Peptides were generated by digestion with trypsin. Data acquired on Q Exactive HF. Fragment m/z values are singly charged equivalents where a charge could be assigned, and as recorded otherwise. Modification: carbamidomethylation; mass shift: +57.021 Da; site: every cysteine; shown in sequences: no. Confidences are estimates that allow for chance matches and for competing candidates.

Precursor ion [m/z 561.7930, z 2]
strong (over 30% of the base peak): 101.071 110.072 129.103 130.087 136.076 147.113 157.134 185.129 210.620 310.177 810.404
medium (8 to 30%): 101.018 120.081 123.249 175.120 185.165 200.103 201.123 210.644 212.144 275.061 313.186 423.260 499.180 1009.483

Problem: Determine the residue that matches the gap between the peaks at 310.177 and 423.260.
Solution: The gap comes to 113.083. The residue that fits is leucine or isoleucine (L/I), residue mass 113.084.

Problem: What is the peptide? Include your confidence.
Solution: IAQGNDTLYK - almost certain

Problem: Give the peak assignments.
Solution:
y1-18: 129.103
a2: 157.134
imm. Q: 101.071
y1: 147.113
y7: 810.404
y2: 310.177
b2: 185.129
y1-17: 130.087
imm. Y: 136.076
y9: 1009.483
int AQ: 200.103
y3: 423.260
b3: 313.186

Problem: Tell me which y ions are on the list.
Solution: y1, y2, y3, y7 and y9.

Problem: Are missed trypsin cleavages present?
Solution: No site was missed.

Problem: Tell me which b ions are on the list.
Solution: b2 and b3.

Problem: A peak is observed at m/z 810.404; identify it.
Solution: It is y7 at m/z 810.404: the last 7 residues (GNDTLYK), charge 1+.